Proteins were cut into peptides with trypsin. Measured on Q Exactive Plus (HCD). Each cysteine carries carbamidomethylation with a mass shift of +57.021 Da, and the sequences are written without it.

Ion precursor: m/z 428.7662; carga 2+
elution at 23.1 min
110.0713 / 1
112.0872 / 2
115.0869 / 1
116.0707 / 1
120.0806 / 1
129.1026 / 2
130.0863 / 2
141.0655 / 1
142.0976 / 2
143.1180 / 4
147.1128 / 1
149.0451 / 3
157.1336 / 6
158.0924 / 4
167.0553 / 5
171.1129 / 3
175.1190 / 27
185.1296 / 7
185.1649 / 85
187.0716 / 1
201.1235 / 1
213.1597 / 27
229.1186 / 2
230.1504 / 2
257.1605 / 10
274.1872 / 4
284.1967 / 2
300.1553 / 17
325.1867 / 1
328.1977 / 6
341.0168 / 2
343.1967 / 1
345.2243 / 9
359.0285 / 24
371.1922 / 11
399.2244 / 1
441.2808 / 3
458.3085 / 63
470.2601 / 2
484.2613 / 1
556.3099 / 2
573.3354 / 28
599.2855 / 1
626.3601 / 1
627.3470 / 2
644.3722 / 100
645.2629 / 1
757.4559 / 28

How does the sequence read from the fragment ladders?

A precursor at m/z 428.7662 with charge 2+ means a neutral mass of 855.518 Da.

y ions read from the C-terminal end; the starting point is water plus a proton (19.018):
y1 175.1190: +156.1012 = R
y2 274.1872: +99.0682 = V
y3 345.2243: +71.0371 = A
y4 458.3085: +113.0842 = L/I
y5 573.3354: +115.0269 = D
y6 644.3722: +71.0368 = A
y7 757.4559: +113.0837 = L/I
Remaining mass between the last y ion and MH+: 99.07 = V

Beginning at a proton (1.007), read the b ions from the N-terminus:
b2 213.1597: +212.1524 = a gap (could be L/I + V, in either order)
b3 284.1967: +71.0370 = A
b4 399.2244: +115.0277 = D

With a calculated mass of 855.518 Da, VLADLAVR is the matched peptide. The ladders do not distinguish L from I.

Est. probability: 99%
Explained peaks: y6+ at 644.3722, a2+ at 185.1649, y4+ at 458.3085, y5+ at 573.3354, y7+ at 757.4559, b2+ at 213.1597, y1+ at 175.1190, LAD internal at 300.1553, ADLA internal at 371.1922, y2-NH3+ at 257.1605, y3+ at 345.2243, LA internal at 185.1296, LA-CO internal at 157.1336, y3-NH3+ at 328.1977, y1-NH3+ at 158.0924, AV-CO internal at 143.1180, y2+ at 274.1872, y4-NH3+ at 441.2808, AV internal at 171.1129, y5-NH3+ at 556.3099, immonium R-NH3 at 112.0872, b3+ at 284.1967, DL internal at 229.1186, y6-NH3+ at 627.3470, AD internal at 187.0716, y6-H2O+ at 626.3601, b4+ at 399.2244, DL-CO internal at 201.1235